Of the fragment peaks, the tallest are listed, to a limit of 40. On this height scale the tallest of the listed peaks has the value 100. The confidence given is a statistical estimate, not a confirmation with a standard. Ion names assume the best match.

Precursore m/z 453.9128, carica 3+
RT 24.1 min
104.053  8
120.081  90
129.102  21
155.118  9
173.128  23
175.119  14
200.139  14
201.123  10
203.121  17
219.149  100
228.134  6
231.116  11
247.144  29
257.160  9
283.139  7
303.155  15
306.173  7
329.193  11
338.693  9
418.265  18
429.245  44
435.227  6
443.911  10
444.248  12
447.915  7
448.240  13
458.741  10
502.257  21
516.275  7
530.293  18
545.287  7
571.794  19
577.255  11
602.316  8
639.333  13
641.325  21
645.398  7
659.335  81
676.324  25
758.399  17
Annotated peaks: a2 173.128, y1 175.119, b2 201.123, y3 329.193, precursor-H2O(3+) 447.915, precursor-NH3(3+) 448.240, y9(2+) 458.741, y10(2+) 502.257, b10(2+) 516.275, y11-NH3(2+) 571.794, y7-NH3 639.333
Peptide call: SLRSPYGGGRPGR (confidence 90%)
Chemical formula: C57H94N22O17
Monoisotopic mass: 1358.7167 Da
Share of listed intensity explained: 19%
Backbone bonds with an ion: 5 of 12
Protein's organism: Homo sapiens
Neutral mass: 1358.717 Da
Cleavage: one end was not made by the enzyme
Order not fixed by the main ion series: S1-L2, P5-R10, P11-G12

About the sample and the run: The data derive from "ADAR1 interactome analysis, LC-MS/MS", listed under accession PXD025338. The analysed material came from Homo sapiens. Conditions of this sample: strain: HEK-293T; material: cells. Digestion was done with trypsin. The peptide ions were fragmented by HCD; the mass spectrometer was Q Exactive.